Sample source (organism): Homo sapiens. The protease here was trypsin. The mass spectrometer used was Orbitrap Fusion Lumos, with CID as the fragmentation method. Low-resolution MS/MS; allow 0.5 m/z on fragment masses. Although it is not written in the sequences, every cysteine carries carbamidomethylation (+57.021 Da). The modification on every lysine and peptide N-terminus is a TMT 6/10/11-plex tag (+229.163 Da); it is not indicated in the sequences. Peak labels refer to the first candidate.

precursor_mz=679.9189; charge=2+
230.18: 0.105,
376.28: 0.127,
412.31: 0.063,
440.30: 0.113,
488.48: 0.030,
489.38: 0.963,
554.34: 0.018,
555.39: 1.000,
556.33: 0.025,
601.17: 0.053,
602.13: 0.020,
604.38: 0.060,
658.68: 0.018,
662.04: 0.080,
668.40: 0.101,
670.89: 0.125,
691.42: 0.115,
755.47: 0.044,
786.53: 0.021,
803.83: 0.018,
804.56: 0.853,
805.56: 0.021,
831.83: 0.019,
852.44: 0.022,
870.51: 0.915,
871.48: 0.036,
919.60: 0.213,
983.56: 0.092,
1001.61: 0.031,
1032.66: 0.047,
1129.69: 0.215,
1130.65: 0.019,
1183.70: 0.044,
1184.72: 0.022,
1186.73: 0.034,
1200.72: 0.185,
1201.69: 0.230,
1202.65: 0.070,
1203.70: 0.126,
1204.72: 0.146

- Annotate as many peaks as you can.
  y1 = 376.28; a2 = 412.31; b2 = 440.30; y2 = 489.38; b3 = 555.39; b3 M+1 = 556.33; y3 = 604.38; b4 = 668.40; parent-H2O++ = 670.89; y4 = 691.42; b5 = 755.47; y5-H2O = 786.53; y5 = 804.56; y5 M+1 = 805.56; b6-H2O = 852.44; b6 = 870.51; b6 M+1 = 871.48; y6 = 919.60; b7 = 983.56; y7 = 1032.66

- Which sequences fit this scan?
  PIDLSDLK
Probability correct: 99%
Not ruled out: nothing close